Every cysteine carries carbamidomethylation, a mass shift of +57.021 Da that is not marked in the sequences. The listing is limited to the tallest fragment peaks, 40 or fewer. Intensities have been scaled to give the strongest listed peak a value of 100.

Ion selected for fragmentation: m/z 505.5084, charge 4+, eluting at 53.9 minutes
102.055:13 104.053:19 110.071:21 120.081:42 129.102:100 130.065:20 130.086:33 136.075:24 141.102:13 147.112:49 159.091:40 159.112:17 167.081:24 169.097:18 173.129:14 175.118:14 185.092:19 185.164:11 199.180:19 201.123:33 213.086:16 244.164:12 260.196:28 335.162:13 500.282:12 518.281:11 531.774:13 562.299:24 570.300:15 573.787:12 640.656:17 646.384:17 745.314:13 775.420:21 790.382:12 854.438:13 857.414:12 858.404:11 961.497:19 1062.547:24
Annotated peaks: y1 = 147.112, y2 = 260.196, y4 = 518.281, y5 = 646.384, y6 = 775.420, y7 = 961.497, y8 = 1062.547, y8²⁺ = 531.774, y13²⁺ = 790.382, y14²⁺ = 854.438, y16³⁺ = 640.656, y1-H2O = 129.102, y1-NH3 = 130.086, imm(E) = 102.055, imm(M) = 104.053, imm(W) = 159.091
Potential peptides:
* VPDKADSMLTWEKEELK | 99%
PTMs: none
Monoisotopic mass: 2018.0030 Da
Mass error: +0.7 ppm
Share of listed intensity explained: 50%
Protein match: Tektin-like protein 1 (TEKTL1, Q8IYK2)
Stretches of unproven order: P2-D3, A5-L9

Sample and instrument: Species of origin: Homo sapiens. Sample details: material: ejaculated spermatozoa. Digestion was done with trypsin. The technique used to fragment the peptides was HCD.